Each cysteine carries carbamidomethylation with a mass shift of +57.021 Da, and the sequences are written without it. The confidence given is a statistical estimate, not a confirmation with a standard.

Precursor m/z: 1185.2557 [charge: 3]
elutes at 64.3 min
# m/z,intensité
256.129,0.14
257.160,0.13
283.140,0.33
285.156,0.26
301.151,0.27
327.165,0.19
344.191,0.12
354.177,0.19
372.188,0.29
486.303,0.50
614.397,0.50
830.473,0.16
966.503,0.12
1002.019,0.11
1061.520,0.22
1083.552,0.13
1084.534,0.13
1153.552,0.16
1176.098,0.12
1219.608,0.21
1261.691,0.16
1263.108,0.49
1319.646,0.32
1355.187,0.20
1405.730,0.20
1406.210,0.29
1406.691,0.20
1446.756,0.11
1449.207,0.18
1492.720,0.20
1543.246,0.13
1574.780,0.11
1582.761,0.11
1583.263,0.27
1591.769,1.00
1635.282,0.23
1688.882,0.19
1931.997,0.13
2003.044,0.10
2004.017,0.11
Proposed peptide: AAAASPTSSTALSSNAYASGVNQNAGNFLTDKPITR
Confidence: firm, 99%
Chemical formula: C150H241N45O55; Monoisotopic mass: 3552.7445 Da; Precursor mass error: +0.2 ppm; Matched intensity: 83%; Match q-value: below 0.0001; Taxon: Ectocarpus siliculosus; Neutral mass: 3552.745 Da
Matched peaks:
ion	m/z
y4	486.303
y5	614.397
y7	830.473
y11	1261.691
y13	1446.756
y15	1688.882
y18	1931.997
y18^2	966.503
y19	2003.044
y19^2	1002.019
y20^2	1083.552
y22^2	1176.098
y23^2	1219.608
y24^2	1263.108
y25^2	1319.646
y26^2	1355.187
y27^2	1405.730
y28^2	1449.207
y29^2	1492.720
y30^2	1543.246
y31^2	1591.769
y32^2	1635.282
b4	285.156
b5	372.188
b33^2	1583.263
y31-H2O^2	1582.761
b5-H2O	354.177
a4	257.160
a5	344.191
ASP internal	256.129
AAAS internal	301.151
AASP internal	327.165

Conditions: Sample: Ectocarpus siliculosus. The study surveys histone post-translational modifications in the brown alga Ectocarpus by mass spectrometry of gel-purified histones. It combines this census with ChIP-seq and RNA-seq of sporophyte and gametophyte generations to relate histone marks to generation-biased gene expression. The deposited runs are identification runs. Sample details: strain: Ec32; material: histones from isolated nuclei; extract: acid-extracted histones, SDS-PAGE gel band, protease digest. The digesting enzyme was trypsin. Instrument: Q Exactive HF-X; fragmentation: HCD.